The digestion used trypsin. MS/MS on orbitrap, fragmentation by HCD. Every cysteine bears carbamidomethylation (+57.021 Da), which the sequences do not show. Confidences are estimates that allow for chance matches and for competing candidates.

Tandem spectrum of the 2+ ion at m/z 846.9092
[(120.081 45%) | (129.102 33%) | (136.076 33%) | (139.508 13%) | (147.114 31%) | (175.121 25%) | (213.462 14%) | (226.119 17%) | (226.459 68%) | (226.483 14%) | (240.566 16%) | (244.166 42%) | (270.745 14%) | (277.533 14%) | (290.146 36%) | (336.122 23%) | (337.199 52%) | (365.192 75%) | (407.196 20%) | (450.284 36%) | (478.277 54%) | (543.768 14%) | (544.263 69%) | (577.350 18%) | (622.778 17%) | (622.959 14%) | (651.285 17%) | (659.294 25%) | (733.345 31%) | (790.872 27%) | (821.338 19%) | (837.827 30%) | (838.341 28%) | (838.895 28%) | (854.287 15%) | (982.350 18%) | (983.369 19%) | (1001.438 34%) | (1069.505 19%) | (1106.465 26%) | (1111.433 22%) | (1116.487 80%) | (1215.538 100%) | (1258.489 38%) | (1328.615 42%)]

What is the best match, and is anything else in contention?
IGGHLVDNIDDHMTR, 99%

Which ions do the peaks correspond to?
175.121 = y1, 544.263 = y4, 659.294 = y5, 1001.438 = y8, 1116.487 = y9, 1215.538 = y10, 1328.615 = y11, 733.345 = y12++, 365.192 = b4, 478.277 = b5, 577.350 = b6, 337.199 = a4, 450.284 = a5

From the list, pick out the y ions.
y1, y4, y5, y8, y9, y10, y11 and y12.

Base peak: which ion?
m/z 1215.538, ion y10, the last 10 residues (VDNIDDHMTR), charge 1+.